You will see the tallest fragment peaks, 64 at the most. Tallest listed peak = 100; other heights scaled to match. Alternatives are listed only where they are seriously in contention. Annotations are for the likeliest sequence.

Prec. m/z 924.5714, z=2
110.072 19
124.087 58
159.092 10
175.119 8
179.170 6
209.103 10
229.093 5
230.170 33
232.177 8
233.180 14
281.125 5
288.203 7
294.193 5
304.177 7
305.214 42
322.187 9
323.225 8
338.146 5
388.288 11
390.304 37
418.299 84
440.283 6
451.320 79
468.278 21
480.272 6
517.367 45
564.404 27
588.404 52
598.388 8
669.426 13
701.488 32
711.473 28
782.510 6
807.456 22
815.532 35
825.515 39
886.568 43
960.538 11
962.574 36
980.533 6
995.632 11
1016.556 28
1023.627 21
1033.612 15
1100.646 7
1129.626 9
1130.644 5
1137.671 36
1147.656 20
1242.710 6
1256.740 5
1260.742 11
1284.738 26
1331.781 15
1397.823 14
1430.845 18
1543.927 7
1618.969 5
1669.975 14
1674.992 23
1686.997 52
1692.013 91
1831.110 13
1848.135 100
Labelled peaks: 451.320 [y1 +K[TMTpro]], 564.404 [y2 +L], 711.473 [y3 +F], 825.515 [y4 +N], 962.574 [y5 +H], 1033.612 [y6 +A], 1147.656 [y7 +N], 1260.742 [y8 +L], 1331.781 [y9 +A], 1430.845 [y10 +V], 418.299 [b1 +[TMTpro]-I], 517.367 [b2 +V], 588.404 [b3 +A], 701.488 [b4 +L], 815.532 [b5 +N], 886.568 [b6 +A], 1023.627 [b7 +H], 1137.671 [b8 +N], 1284.738 [b9 +F], 1397.823 [b10 +L], 390.304 [a1], 995.632 [a7], 1256.740 [a9], 1848.135 [precursor], 209.103 [AH internal], 110.072 [imm(H)], 305.214 [cleaved tag]
Peptide call: [TMTpro]-IVALNAHNFLK[TMTpro]
Reliability: 99%
Modified residues: a TMTpro tag on the N-terminus and a TMTpro tag on K11
Molecular formula: C74[13C]14H144N18[15N]4O20
Monoisotopic mass: 1847.1278 Da
Mass error: +0.2 ppm
Share of listed intensity explained: 62%
Cleavages seen: 10 of 10
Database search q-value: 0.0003
Source protein: rRNA 2'-O-methyltransferase fibrillarin (FBL, A0A9F2QXN2)
Position in protein: 236-246
Taxon: Python bivittatus
Stretches of unproven order: none

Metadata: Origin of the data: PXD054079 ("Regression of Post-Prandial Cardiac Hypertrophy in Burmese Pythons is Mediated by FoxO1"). The sample was obtained from Python bivittatus. Experimental condition: material: heart ventricle tissue; mixed: pooled feeding timepoints (TMT multiplex). The digestion used trypsin. Mass spectrometer used: Q Exactive HF-X. Note that fragments of known charge are reported as if singly charged.